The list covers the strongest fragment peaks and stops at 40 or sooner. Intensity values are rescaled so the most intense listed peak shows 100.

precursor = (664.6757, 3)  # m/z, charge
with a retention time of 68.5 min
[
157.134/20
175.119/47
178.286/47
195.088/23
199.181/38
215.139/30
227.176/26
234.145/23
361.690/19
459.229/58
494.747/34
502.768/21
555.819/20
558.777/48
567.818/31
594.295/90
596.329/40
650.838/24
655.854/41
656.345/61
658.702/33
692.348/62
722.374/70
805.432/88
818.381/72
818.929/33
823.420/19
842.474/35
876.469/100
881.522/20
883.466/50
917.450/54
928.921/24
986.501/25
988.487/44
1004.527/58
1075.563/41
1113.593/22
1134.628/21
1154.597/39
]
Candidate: YRSPQADVAQALDTLESK
ID confidence: highly likely
Mods: none; Chemical formula: C85H138N24O31; Calculated monoisotopic mass: 1990.9960 Da; Precursor mass error: +4.7 ppm; Matched intensity: 51%; Cleavages seen: 7 of 17; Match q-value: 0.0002; Organism: Escherichia coli; Order not fixed by the main ion series: Y1-D7, D13-E16, S17-K18
Marked peaks: 876.469 y8, 594.295 b11(2+), 805.432 y7, 818.381 b7, 692.348 y6, 459.229 b8(2+), 1004.527 y9, 917.450 b8, 558.777 b10(2+), 988.487 b9, 1075.563 y10, 494.747 b9(2+), 215.139 internal-TL, 650.838 b12(2+), 234.145 y2, 502.768 y9(2+)

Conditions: The sample comes from Escherichia coli. The peptides result from digestion with trypsin. Precursors were fragmented using HCD; instrument: Orbitrap Fusion Lumos.